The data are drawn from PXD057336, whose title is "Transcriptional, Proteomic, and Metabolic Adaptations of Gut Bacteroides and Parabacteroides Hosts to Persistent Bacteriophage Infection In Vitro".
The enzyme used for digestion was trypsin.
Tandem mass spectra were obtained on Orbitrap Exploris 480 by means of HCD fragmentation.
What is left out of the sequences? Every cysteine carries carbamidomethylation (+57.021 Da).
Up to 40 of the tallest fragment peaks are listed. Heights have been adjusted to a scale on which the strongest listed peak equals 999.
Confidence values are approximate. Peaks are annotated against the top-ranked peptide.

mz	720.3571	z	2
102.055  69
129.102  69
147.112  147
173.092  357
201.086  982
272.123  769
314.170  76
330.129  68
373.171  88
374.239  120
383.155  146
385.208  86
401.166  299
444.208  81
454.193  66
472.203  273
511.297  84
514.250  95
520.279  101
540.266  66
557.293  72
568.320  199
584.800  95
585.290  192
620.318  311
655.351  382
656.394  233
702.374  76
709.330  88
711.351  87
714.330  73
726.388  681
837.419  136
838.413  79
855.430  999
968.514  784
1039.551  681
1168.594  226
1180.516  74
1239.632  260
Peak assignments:
147.112: y1 +K
374.239: y3 +NL
511.297: y4 +H
568.320: y5 +G
655.351: y6 +S
726.388: y7 +A
855.430: y8 +E
968.514: y9 +L
1039.551: y10 +A
520.279: y10++
1168.594: y11 +E
584.800: y11++
1239.632: y12 +A
620.318: y12++
201.086: b2 +AE
272.123: b3 +A
401.166: b4 +E
472.203: b5 +A
585.290: b6 +L
714.330: b7 +E
1180.516: b12
129.102: y1-H2O
837.419: y8-H2O
383.155: b4-H2O
454.193: b5-H2O
173.092: a2
373.171: a4
444.208: a5
557.293: a6
711.351: prec-H2O++
314.170: int EAL
330.129: int EAE
385.208: int AEAL
102.055: immonium E
Putative peptide: AEAEALEASGHNLK [near certain]
Chemical formula: C60H98N18O23 | Calculated monoisotopic mass: 1438.7052 Da | Error: -3.9 ppm | Intensity explained: 93% | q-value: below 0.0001 | Protein match: Adenylosuccinate synthetase (purA, A0A412Y5X7) | Order taken from the database: A1-E2